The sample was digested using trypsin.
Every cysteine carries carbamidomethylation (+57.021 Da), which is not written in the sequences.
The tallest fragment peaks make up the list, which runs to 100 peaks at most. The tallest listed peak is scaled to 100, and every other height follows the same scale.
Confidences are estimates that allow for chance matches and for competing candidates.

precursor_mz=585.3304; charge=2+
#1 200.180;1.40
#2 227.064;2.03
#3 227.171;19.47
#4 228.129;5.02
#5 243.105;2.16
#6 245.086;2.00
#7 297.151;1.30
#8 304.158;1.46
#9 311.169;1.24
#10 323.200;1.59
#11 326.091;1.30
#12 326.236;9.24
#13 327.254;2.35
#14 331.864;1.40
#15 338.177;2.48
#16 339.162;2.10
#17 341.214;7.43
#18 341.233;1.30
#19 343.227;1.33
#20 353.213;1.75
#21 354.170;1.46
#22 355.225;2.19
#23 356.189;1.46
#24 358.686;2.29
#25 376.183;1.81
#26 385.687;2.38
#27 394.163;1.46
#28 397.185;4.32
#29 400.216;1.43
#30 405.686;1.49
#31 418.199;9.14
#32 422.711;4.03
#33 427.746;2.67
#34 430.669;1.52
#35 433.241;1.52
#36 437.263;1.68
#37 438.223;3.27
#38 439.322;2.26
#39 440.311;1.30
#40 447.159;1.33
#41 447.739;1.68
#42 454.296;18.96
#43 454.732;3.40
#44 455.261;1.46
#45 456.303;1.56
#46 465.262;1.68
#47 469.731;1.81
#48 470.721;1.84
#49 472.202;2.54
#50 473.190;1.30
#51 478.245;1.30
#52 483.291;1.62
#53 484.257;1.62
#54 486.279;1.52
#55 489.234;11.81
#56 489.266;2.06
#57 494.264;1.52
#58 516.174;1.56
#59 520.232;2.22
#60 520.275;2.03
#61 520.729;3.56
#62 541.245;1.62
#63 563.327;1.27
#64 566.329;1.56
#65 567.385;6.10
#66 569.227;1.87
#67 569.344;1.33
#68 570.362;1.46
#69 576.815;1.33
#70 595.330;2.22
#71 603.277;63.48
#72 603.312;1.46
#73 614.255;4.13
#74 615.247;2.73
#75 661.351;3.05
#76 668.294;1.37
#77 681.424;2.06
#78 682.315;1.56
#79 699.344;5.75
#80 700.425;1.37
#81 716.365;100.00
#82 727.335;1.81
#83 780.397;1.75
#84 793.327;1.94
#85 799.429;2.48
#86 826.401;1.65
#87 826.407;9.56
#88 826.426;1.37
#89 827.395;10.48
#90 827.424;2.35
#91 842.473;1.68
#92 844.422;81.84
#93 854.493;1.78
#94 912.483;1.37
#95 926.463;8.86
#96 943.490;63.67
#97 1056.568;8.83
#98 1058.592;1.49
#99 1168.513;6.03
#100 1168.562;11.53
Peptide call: ILVQLNANER
Match probability: 99%
Mods: none; Molecular formula: C50H88N16O16; Calculated mass: 1168.6564 Da; Precursor mass error: -8.7 ppm; Intensity explained: 73%; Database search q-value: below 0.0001; Observed mass: 1168.646 Da; Order taken from the database: E9-R10
Assigned peaks: 227.171: b2, 304.158: y2, 326.236: b3, 341.214: internal LVQ, 356.189: internal QLN, 358.686: y6(2+), 418.199: y3, 422.711: y7(2+), 437.263: b4-NH3, 454.296: b4, 472.202: y4-NH3, 489.234: y4, 520.275: y9-NH3(2+), 567.385: b5, 576.815: prec-NH3(2+), 603.277: y5, 681.424: b6, 699.344: y6-NH3, 716.365: y6, 826.426: y7-H2O, 827.395: y7-NH3, 844.422: y7, 926.463: y8-NH3, 943.490: y8, 1056.568: y9